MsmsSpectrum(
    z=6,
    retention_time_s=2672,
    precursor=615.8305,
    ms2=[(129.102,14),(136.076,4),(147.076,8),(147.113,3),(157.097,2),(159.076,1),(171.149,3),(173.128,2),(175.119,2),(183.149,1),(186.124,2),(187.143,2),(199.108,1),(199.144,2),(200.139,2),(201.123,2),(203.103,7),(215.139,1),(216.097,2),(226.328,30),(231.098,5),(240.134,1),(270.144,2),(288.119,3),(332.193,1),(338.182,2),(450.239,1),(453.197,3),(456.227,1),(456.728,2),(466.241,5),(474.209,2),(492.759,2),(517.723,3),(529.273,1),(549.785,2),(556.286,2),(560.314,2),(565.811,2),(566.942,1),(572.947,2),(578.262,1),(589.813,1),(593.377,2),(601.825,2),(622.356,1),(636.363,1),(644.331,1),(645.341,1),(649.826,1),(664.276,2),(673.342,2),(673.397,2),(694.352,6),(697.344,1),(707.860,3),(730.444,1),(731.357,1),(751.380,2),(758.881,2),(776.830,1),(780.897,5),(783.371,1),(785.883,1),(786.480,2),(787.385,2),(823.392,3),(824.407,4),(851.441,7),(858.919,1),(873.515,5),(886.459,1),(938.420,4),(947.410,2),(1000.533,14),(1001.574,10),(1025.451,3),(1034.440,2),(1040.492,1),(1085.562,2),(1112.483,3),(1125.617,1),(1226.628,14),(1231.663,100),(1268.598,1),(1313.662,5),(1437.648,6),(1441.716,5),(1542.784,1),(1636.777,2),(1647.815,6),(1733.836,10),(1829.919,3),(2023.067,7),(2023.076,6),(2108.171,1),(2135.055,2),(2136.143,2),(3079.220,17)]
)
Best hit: GKSQQLTVSAAQKPRPSSGNLLQSPEPSYGPARPR
Conf.: 90%
Molecular formula: C158H261N51O51; Precursor error: -0.1 ppm; Share of listed intensity explained: 14%; Protein match: Ras/Rap GTPase-activating protein SynGAP (Syngap1, Q9QUH6); Protein positions: 1071-1105; Organism: Rattus norvegicus; Precursor neutral mass: 3688.939 Da; Residues the ladder does not order: G1-K2, S3-Q5, L6-A10, A11-N20, P25-P34
Labelled peaks:
Imm-Y 136.076
y1 175.119
b2 186.124
b5 529.273
y10-H2O(2+) 556.286
y6-NH3 636.363
y8-NH3 886.459
b10 1000.533
y11 1226.628
y12 1313.662
y13 1441.716
b20 2023.067
b21 2136.143

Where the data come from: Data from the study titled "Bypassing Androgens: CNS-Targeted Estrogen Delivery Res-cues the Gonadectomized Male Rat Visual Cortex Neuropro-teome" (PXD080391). Biological source: Rattus norvegicus. The sample: strain: Brown Norway; material: visual cortex; treatment: orchiectomy. Digestion: trypsin. Measurements were performed with Orbitrap Exploris 480 as the instrument.